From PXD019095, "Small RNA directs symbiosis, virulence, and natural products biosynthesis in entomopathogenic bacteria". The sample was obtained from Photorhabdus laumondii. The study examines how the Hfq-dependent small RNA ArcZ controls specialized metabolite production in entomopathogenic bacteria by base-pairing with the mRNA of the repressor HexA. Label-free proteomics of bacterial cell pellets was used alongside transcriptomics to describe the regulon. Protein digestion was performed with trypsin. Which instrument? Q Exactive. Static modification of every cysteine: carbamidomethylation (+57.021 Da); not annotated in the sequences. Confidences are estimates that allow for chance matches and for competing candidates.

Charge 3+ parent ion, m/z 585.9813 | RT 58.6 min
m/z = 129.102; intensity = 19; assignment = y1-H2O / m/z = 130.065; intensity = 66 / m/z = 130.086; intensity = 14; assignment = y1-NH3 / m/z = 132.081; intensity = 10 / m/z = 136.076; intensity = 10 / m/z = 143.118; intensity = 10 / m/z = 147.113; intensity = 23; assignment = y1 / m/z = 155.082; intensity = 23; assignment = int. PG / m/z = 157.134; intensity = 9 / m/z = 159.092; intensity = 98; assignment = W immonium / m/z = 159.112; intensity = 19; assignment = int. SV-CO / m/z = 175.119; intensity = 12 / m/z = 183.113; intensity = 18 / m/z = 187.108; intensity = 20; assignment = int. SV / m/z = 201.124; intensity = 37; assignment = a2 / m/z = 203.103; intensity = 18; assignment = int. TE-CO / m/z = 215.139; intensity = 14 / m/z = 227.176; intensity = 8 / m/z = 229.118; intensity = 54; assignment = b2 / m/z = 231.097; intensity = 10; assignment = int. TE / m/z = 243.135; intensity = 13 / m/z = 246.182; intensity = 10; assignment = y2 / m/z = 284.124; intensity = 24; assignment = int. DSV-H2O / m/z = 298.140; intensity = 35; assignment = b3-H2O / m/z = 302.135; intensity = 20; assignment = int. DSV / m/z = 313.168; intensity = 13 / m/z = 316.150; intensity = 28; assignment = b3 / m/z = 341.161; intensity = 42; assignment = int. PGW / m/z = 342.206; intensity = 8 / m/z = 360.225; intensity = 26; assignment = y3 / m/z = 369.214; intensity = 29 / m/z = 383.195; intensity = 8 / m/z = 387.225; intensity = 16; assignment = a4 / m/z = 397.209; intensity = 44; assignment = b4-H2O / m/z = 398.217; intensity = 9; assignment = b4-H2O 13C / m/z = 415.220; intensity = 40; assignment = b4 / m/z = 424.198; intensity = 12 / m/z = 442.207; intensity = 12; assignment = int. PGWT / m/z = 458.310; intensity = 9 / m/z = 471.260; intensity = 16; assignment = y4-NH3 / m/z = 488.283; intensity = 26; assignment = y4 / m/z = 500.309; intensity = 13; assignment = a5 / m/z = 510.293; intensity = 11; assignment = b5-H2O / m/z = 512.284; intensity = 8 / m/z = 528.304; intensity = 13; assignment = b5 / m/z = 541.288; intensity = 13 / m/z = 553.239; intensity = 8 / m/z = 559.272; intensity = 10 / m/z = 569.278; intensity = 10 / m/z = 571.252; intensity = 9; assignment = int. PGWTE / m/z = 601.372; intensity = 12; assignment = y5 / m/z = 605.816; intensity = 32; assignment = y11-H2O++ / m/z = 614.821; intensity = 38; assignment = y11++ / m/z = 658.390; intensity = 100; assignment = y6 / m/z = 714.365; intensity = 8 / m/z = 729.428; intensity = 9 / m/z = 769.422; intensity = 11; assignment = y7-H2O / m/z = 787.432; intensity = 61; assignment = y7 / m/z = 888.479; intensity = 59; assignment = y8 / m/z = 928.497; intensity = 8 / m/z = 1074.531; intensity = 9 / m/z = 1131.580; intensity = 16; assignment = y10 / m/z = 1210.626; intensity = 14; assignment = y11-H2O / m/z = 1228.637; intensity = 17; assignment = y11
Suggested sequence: LDSVIPGWTEGLQNVK
Est. probability: 99%
Modified residues: none; Molecular formula: C79H126N20O25; Theoretical neutral mass: 1754.9203 Da; Explained intensity: 77%; Protein: Peptidyl-prolyl cis-trans isomerase (fkpA, A0A6L9JSC1); Protein positions: 194-209